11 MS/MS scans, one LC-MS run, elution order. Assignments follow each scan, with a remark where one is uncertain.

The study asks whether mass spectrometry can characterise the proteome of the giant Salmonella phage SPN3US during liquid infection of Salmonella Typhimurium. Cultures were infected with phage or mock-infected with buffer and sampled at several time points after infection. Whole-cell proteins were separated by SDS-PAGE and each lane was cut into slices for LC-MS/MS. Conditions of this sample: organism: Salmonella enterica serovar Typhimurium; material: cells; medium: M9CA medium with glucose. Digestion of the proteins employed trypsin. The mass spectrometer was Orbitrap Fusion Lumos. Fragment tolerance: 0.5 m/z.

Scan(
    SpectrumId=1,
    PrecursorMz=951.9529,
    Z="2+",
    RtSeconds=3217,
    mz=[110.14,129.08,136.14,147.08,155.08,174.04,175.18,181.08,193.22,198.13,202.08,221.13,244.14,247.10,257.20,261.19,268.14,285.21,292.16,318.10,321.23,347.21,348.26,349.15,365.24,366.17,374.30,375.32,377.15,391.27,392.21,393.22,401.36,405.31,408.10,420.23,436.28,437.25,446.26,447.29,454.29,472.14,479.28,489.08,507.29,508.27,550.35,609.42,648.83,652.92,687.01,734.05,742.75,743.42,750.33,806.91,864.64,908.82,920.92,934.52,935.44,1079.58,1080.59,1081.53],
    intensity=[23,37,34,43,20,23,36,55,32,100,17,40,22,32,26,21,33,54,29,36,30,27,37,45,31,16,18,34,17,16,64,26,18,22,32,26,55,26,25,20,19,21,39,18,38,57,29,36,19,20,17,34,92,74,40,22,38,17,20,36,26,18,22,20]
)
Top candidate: GYAGAPGLHSDEQIAAW(diox)K, weak; GYAGAPGLHSDEQLAAW(diox)K, weak
These differ only by I and L, which have the same mass.
Precursor neutral mass: 1901.891 Da
What each peak is, taking the likeliest candidate: imm. H at 110.14; y1-H2O at 129.08; imm. Y at 136.14; y1 at 147.08; a2 at 193.22; b2 at 221.13; b3 at 292.16; a4 at 321.23; y2-H2O at 347.21; b4 at 349.15; y2 at 365.24; a5 at 392.21; b5 at 420.23; y3 at 436.28; y4 at 507.29; y9 at 1079.58

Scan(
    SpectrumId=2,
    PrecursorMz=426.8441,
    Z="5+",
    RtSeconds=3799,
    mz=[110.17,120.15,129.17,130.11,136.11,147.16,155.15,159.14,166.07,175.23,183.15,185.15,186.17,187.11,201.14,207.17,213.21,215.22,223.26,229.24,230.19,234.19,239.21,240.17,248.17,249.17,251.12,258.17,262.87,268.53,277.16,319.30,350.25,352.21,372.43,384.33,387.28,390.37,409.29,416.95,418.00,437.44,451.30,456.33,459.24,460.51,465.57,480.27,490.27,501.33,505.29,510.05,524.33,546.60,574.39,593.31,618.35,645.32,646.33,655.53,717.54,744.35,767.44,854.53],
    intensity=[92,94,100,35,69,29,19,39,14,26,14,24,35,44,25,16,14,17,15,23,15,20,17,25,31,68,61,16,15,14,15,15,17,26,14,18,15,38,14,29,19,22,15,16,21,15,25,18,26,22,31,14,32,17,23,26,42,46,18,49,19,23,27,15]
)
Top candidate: VLHTLAGKPMVQHVIDAATK picked at isotope +1, very strong
Bond coverage: 13 of 19
Precursor neutral mass: 2129.184 Da (M+1 peak)
What each peak is: imm. H at 110.17; y1-H2O at 129.17; y1 at 147.16; a2 at 185.15; b2 at 213.21; y2 at 248.17; y3 at 319.30; b3 at 350.25; y4 at 390.37; b4 at 451.30; y5 at 505.29; b11 2+ at 574.39; y6 at 618.35; y12 2+ at 655.53; y7 at 717.54; y8 at 854.53

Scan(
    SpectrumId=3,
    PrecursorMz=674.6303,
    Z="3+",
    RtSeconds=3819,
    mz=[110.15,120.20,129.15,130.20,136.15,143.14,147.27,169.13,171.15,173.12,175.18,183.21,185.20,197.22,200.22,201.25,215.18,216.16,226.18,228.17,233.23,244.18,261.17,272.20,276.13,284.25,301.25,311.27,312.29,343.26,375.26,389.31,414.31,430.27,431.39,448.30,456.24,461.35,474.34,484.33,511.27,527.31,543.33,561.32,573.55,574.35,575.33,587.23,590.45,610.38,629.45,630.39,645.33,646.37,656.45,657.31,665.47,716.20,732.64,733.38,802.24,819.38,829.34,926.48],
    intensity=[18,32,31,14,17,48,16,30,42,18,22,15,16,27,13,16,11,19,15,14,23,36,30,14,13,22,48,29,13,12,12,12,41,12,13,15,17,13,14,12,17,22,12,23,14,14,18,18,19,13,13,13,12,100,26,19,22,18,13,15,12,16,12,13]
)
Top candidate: AVLFQNEM(ox)ENLEMHNEG picked at isotope +1, very strong
Bond coverage: 8 of 16
Precursor neutral mass: 2020.869 Da (M+1 peak)
What each peak is: imm. H at 110.15; imm. F at 120.20; a2 at 143.14; b2 at 171.15; b3 at 284.25; b4 at 431.39; y4 at 456.24; y5 at 587.23; y10 2+ at 610.38; y6 at 716.20; b7 at 802.24; y7 at 829.34

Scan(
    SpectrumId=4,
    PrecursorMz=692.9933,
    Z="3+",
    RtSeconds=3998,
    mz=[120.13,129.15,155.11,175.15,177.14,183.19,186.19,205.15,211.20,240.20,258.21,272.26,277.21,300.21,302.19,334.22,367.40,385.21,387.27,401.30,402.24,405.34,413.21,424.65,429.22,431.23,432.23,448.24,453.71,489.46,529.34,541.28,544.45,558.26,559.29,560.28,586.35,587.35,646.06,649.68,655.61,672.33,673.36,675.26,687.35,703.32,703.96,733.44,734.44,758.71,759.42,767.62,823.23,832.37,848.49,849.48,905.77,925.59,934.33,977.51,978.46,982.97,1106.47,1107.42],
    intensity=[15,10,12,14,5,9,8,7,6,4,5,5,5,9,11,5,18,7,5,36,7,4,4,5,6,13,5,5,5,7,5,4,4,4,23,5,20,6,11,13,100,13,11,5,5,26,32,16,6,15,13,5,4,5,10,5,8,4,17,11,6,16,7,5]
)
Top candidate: IPGFEQPW(ox)EEDFGKPER, moderate
Precursor neutral mass: 2075.958 Da
What each peak is: imm. F at 120.13; y1 at 175.15; a2 at 183.19; b2 at 211.20; a3 at 240.20; y6 2+ at 367.40; a4 at 387.27; y3 at 401.30; y3 13C at 402.24; y8 2+ at 489.46; y4 at 529.34; b5 at 544.45; y5 at 586.35; y5 13C at 587.35; y10-H2O 2+ at 646.06; y16 3+ at 655.61; b6 at 672.33; y11 2+ at 703.32; y6 at 733.44; y6 13C at 734.44; y12 2+ at 767.62; y7 at 848.49; y7 13C at 849.48; y14 2+ at 905.77; y15 2+ at 934.33; y8 at 977.51; y8 13C at 978.46; y9 at 1106.47; y9 13C at 1107.42

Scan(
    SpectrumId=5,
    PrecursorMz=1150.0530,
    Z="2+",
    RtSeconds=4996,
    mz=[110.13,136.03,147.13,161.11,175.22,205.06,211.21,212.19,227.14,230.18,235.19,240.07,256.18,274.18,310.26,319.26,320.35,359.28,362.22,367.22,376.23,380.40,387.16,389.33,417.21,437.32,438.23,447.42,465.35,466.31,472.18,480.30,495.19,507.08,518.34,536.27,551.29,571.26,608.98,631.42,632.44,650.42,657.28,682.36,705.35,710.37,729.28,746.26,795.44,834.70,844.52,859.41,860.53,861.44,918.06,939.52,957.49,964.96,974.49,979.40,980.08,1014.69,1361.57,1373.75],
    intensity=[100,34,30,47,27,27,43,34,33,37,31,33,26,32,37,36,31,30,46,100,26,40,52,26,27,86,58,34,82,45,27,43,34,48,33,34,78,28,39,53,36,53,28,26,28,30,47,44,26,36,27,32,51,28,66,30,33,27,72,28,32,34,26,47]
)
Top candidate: NDGTNNFYTANLGN(-nh3)GIVAIGYK, very weak
Precursor neutral mass: 2298.091 Da
What each peak is: imm. Y at 136.03; y1 at 147.13; b2 at 230.18; y2 at 310.26; y3 at 367.22; y4 at 480.30; y5 at 551.29; y6 at 650.42; b7-NH3 at 746.26; y10 at 974.49; y14 at 1373.75

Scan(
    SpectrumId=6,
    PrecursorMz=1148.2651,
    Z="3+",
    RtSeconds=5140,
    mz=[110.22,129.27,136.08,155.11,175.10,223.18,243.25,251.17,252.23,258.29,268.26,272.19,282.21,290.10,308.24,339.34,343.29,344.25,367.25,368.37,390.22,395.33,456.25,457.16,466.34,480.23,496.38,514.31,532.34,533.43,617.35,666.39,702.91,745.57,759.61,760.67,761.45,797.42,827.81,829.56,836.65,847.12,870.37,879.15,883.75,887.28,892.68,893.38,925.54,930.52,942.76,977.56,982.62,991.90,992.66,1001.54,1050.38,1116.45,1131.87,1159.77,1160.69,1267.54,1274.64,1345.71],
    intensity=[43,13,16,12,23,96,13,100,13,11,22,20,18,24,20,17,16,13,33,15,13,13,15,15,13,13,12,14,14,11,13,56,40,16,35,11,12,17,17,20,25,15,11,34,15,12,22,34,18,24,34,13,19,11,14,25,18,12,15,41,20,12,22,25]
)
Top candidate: HLGPYNDKGHLGDLPGLVVNADGTATYPLLAPR picked at isotope +1, moderate; HLGPYNDKGHLGDLPGLVVN(deam)ADGTATYPLLAPR, very weak
A deamidated peptide is hard to tell from a heavier isotope of the unmodified one.
Precursor neutral mass: 3441.773 Da (M+1 peak)
What each peak is, taking the likeliest candidate: imm. H at 110.22; imm. Y at 136.08; y1 at 175.10; a2 at 223.18; b2 at 251.17; y2 at 272.19; b3-H2O at 290.10; b3 at 308.24; y3 at 343.29; y4 at 456.25; y6 at 666.39; b13 2+ at 702.91; b14 2+ at 759.61; b7 at 797.42; y7 or y16 2+ at 829.56; b16 2+ at 836.65; b17 2+ at 893.38; b8 at 925.54; y8 at 930.52; b18 2+ at 942.76; b9 at 982.62; b19 2+ at 991.90; y9 at 1001.54; y11 at 1159.77; y11 13C at 1160.69; y12 at 1274.64; y13 at 1345.71

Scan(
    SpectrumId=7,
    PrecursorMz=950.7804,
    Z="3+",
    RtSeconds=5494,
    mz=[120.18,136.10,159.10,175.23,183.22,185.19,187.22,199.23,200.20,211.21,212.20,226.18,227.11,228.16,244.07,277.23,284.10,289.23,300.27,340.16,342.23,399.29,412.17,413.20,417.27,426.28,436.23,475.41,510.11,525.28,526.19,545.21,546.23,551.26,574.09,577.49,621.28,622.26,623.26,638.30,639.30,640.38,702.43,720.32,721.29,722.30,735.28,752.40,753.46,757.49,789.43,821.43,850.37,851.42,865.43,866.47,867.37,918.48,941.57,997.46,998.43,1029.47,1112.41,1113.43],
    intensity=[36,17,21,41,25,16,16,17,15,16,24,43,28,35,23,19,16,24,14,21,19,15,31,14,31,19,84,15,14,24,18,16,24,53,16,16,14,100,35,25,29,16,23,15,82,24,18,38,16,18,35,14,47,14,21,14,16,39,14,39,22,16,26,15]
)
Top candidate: LNPQGELINDTLADDQDFEVADFNR picked at isotope +1, very strong
Bond coverage: 14 of 24
Precursor neutral mass: 2849.319 Da (M+1 peak)
What each peak is: imm. F at 120.18; y1 at 175.23; b2 at 228.16; y2 at 289.23; y3 at 436.23; b5 at 510.11; y4 at 551.26; b6-H2O at 621.28; y5 at 622.26; y5 13C at 623.26; b6 at 639.30; y6 at 721.29; y6 13C at 722.30; b7 at 752.40; b7 13C at 753.46; y7 at 850.37; y7 13C at 851.42; b8 at 865.43; b8 13C at 866.47; y8 at 997.46; y8 13C at 998.43; y9 at 1112.41; y9 13C at 1113.43

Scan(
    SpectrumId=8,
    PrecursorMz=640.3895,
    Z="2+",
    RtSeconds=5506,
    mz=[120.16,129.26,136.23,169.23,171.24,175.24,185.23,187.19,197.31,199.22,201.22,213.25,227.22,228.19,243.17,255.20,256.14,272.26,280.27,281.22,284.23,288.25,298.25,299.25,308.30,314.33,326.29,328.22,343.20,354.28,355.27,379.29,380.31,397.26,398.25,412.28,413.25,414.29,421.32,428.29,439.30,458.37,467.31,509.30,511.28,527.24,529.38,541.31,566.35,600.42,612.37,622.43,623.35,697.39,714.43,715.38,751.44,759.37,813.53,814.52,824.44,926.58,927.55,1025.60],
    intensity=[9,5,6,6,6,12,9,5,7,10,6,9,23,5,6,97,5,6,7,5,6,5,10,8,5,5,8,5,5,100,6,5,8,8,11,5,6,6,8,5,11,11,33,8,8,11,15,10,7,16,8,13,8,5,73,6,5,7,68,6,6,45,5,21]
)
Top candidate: (+26)-LDVLVNAAGILR, strong
Bond coverage: 9 of 11
Precursor neutral mass: 1278.764 Da
What each peak is: y1 at 175.24; a2 at 227.22; b2 at 255.20; y2 at 288.25; a3 at 326.29; b3 at 354.28; b3 13C at 355.27; a4 at 439.30; y4 at 458.37; b4 at 467.31; y5-H2O at 511.28; y5 at 529.38; b5 at 566.35; y6 at 600.42; y7-NH3 at 697.39; y7 at 714.43; y7 13C at 715.38; b7 at 751.44; y8 at 813.53; y8 13C at 814.52; y9 at 926.58; y9 13C at 927.55; y10 at 1025.60

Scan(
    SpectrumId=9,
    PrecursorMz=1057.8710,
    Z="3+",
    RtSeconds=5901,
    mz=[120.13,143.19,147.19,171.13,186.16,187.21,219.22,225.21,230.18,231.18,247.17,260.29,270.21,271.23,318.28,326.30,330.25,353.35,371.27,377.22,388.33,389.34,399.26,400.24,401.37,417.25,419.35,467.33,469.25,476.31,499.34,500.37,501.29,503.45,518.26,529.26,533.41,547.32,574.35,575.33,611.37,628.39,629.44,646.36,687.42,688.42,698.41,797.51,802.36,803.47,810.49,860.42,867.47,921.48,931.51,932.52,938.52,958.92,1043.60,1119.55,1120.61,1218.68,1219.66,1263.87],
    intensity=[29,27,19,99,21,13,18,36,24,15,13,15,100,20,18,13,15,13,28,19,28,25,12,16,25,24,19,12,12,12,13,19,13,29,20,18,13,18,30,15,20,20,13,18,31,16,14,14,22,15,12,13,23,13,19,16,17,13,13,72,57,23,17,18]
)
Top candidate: VAVFTQGPNAEAAK(cam)AAGAELVGMEDLADQIK, weak
Precursor neutral mass: 3170.591 Da
What each peak is: imm. F at 120.13; a2 at 143.19; y1 at 147.19; b2 at 171.13; y2 at 260.29; b3 at 270.21; y3-NH3 at 371.27; y3 at 388.33; b4-H2O at 399.26; b4 at 417.25; b5-H2O at 500.37; y4 at 503.45; b5 at 518.26; y5 at 574.35; y5 13C at 575.33; b6-H2O at 628.39; b6 at 646.36; y6 at 687.42; y6 13C at 688.42; y7 at 802.36; y8 at 931.51; y10 at 1119.55; y10 13C at 1120.61; y11 at 1218.68; y11 13C at 1219.66; y25 2+ at 1263.87

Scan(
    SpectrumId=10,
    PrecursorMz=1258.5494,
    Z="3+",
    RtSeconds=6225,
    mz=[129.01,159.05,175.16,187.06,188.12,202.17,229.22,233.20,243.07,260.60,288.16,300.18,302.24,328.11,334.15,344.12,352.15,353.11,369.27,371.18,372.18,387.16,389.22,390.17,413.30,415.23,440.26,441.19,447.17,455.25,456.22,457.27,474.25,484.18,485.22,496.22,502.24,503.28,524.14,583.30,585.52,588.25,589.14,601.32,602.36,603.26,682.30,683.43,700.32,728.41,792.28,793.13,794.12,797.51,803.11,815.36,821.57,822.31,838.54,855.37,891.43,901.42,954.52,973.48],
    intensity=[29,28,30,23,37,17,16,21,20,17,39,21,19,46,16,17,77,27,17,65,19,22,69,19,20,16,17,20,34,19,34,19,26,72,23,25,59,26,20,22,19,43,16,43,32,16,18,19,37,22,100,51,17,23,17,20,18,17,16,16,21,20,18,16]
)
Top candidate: DADSIVVNSALSQEEQDEDDPYADFKVPDDLM(ox)W picked at isotope +1, strong
Bond coverage: 9 of 32
Precursor neutral mass: 3772.626 Da (M+1 peak)
What each peak is: b2 at 187.06; b3 at 302.24; y2-H2O at 334.15; y2 at 352.15; y2 13C at 353.11; b4-H2O at 371.18; b4-H2O 13C at 372.18; b4 at 389.22; b4 13C at 390.17; y3-H2O at 447.17; a5 at 474.25; b5-H2O at 484.18; b5-H2O 13C at 485.22; b5 at 502.24; b5 13C at 503.28; b6-H2O at 583.30; b6 at 601.32; b7 at 700.32; y6 at 792.28; y6 13C at 793.13; y7 at 891.43; b9 or b17 2+ at 901.42; b10-H2O at 954.52

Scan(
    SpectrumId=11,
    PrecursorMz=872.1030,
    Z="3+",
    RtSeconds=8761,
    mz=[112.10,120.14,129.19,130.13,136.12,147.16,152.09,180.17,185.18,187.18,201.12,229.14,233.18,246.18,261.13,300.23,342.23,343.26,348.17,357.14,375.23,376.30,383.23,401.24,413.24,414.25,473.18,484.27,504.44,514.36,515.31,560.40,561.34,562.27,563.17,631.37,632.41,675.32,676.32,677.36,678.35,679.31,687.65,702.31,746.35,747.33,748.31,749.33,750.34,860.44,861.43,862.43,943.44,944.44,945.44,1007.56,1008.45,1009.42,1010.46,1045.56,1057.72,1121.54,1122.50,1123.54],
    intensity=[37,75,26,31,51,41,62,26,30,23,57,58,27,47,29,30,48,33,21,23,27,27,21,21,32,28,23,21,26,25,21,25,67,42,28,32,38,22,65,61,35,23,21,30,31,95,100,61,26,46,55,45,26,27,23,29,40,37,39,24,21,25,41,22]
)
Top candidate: unassigned
Precursor neutral mass: 2613.287 Da